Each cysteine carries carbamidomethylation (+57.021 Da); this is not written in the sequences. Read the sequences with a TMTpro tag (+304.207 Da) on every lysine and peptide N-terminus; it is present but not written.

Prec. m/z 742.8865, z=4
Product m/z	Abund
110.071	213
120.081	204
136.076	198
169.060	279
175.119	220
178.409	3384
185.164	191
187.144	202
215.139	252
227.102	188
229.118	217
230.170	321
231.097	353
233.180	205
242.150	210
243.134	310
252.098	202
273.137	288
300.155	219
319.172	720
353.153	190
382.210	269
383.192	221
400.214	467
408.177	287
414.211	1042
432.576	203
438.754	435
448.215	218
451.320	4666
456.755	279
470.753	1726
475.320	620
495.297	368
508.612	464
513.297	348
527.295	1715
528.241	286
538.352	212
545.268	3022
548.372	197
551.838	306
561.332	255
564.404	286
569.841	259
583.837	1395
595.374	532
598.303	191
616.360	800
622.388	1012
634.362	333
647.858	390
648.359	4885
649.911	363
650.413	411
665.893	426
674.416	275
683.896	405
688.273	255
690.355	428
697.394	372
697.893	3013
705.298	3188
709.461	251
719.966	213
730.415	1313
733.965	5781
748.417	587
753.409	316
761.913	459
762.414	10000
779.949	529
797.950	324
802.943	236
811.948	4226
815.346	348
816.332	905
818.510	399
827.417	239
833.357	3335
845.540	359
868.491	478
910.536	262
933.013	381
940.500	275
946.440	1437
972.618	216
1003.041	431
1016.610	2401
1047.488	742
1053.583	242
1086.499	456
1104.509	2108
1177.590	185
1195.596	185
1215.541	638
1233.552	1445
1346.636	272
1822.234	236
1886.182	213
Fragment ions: 175.119 = y1 +R; 319.172 = y3 +SG; 448.215 = y4 +E; 545.268 = y5 +P; 273.137 = y5++; 705.298 = y6 +C; 353.153 = y6++; 833.357 = y7 +Q; 946.440 = y8 +L; 1047.488 = y9 +T; 1104.509 = y10 +G; 1233.552 = y11 +E; 1346.636 = y12 +I; 690.355 = b3 +TM(+15.99)H; 827.417 = b4 +H; 414.211 = b4++; 940.500 = b5 +L; 470.753 = b5++; 1053.583 = b6 +L; 527.295 = b6++; 583.837 = b7++ +L; 648.359 = b8++ +E; 432.576 = b8+++; 697.893 = b9++ +V; 762.414 = b10++ +E; 508.612 = b10+++; 811.948 = b11++ +V; 868.491 = b12++ +I; 933.013 = b13++ +E; 528.241 = y5-NH3; 688.273 = y6-NH3; 815.346 = y7-H2O; 816.332 = y7-NH3; 408.177 = y7-H2O++; 1086.499 = y10-H2O; 1215.541 = y11-H2O; 753.409 = b10-H2O++; 802.943 = b11-H2O++; 1003.041 = b15-H2O++; 187.144 = internal TL-CO; 215.139 = internal TL; 227.102 = internal PE; 229.118 = internal EV; 242.150 = internal LQ; 243.134 = internal LE; 300.155 = internal IEG; 110.071 = imm H
Matches:
* TM(+15.99)HHLLLEVEVIEGTLQCPESGR: high, 99%
Molecular formula: C121[13C]7H211N33[15N]2O41S2; Matched intensity: 61%; Measured neutral mass: 2967.517 Da; Order not shown by the fragments: T1-H3, S21-G22

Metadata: In terms of species, the sample is from Homo sapiens. Conditions of this sample: strain: HCT116; material: cell lysate; extract: soluble fraction after 48-58 °C heat gradient; multiplexed treatments: water control, O-acetyl-ADP-ribose, ADP-ribose, nicotinamide, NAD, AMP (1 mM each). Digestion: trypsin. The measurements used Orbitrap Fusion Lumos as the mass spectrometer and HCD for fragmentation.